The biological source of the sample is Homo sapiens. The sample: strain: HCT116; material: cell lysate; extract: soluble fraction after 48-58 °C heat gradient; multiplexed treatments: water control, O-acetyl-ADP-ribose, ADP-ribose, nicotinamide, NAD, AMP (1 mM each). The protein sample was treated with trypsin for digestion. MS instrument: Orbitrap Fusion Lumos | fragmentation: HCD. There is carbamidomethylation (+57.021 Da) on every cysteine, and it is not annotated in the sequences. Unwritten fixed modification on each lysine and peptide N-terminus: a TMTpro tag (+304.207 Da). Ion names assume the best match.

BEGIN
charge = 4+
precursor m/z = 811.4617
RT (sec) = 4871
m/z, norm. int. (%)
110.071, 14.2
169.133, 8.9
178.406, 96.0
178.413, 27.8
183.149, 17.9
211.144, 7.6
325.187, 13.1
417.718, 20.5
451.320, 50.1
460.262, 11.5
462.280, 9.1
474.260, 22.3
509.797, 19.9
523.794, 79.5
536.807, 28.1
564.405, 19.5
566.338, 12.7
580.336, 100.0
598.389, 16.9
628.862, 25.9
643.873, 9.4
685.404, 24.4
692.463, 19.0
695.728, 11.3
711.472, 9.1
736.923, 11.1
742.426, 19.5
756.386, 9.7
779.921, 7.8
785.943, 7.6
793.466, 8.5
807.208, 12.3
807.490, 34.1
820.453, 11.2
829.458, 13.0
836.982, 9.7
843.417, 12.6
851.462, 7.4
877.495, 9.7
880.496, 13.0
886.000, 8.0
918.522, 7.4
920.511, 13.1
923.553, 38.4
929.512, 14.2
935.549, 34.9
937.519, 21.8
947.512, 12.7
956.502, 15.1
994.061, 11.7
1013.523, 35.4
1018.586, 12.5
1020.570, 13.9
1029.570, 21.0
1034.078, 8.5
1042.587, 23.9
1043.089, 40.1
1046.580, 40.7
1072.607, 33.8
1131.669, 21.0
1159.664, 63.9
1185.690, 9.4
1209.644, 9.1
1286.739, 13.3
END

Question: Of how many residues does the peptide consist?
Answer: The peptide has 23 residues.

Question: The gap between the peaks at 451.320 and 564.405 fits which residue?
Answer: The interval measures 113.085 and matches leucine or isoleucine (L/I), residue mass 113.084.

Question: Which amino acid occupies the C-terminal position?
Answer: Lysine (K).

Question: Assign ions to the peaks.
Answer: {"immonium H": 110.071, "LP-CO internal": 183.149, "LP internal": 211.144, "PIN internal": 325.187, "b_4++": 417.718, "y_1": 451.320, "b_5++": 474.260, "b_6++": 523.794, "y_6++": 536.807, "y_2": 564.405, "b_7++": 580.336, "b_8++": 628.862, "y_8++": 643.873, "b_9++": 685.404, "y_3": 692.463, "y_10++": 736.923, "b_10++": 742.426, "b_11++": 785.943, "y_11++": 793.466, "parent-NH3++++": 807.208, "y_4": 807.490, "b_12-H2O++": 820.453, "b_12++": 829.458, "y_12++": 836.982, "y_13++": 880.496, "b_13++": 886.000, "y_5-NH3": 918.522, "b_14-H2O++": 920.511, "b_14++": 929.512, "y_5": 935.549, "y_14++": 937.519, "b_5": 947.512, "y_15++": 994.061, "a_6": 1018.586, "b_16-H2O++": 1020.570, "b_16++": 1029.570, "y_16-NH3++": 1034.078, "y_16++": 1042.587, "y_16++ isotope": 1043.089, "b_6": 1046.580, "y_6": 1072.607, "a_7": 1131.669, "b_7": 1159.664, "y_7": 1185.690, "y_8": 1286.739}

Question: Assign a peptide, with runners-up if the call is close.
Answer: RDEELVLPINSSLSVTLHQDQLK
Chance of being right: 0.99
Lower-ranked matches: none found

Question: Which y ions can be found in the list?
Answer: y1, y2, y3, y4, y5, y6, y7, y8, y10, y11, y12, y13, y14, y15 and y16.

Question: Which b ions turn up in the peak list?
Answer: b4, b5, b6, b7, b8, b9, b10, b11, b12, b13, b14 and b16.

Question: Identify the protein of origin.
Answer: Diphosphomevalonate decarboxylase (MVD, P53602), residues 27 to 49.

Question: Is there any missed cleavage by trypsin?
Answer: 1, C-terminal to R1.